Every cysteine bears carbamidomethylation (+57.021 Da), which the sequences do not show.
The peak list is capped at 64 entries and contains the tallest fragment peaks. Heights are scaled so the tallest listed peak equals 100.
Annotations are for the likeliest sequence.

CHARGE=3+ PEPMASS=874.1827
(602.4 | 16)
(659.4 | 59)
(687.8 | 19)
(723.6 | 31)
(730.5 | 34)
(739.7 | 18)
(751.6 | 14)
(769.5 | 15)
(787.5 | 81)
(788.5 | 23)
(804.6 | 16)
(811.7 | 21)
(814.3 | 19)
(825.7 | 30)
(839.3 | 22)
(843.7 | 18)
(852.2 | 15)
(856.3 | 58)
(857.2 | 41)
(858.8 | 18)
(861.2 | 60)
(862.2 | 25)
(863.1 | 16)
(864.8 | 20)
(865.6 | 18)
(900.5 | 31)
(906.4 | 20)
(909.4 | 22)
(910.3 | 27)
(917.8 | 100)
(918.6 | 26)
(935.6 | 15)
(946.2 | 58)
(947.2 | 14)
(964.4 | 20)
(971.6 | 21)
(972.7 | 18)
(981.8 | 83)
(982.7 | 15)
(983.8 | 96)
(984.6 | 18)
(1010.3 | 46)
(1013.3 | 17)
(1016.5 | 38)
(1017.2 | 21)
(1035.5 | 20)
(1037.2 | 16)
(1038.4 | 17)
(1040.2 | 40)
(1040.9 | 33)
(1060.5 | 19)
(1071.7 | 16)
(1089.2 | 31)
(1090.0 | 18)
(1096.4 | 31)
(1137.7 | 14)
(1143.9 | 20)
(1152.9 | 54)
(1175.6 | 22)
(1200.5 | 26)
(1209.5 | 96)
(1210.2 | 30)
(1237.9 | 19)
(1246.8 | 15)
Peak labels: y6 = 602.4; y7 +G = 659.4; y8 +A = 730.5; y9 +G = 787.5; y10 +L = 900.5; y11 +A = 971.6; y13 +GF = 1175.6; y14 +A = 1246.8; y19^2 = 935.6; b7 = 751.6; b13^2 = 723.6; b15^2 +GF = 825.7; b16^2 +A = 861.2; b17^2 +L = 917.8; b18^2 +G = 946.2; b19^2 +A = 981.8; b20^2 +G = 1010.3; b22^2 +TA = 1096.4; b23^2 +L = 1152.9; b24^2 +L = 1209.5; b25^2 +G = 1237.9; y9 iso1 = 788.5
Interpretation: VRPTALLPLWNIAGFALGAGTALLGK
Match probability: 0.99
Mods: none
Precursor error: -0.1 ppm
Share of listed intensity explained: 48%
Bond coverage: 13 of 25
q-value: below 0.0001
Neutral mass: 2619.526 Da

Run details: Species: Magallana gigas. Recorded for this sample: material: gill mitochondria; extract: phosphoprotein-enriched mitochondrial proteins. The digestion used trypsin. Fragment tolerance: 0.5 m/z.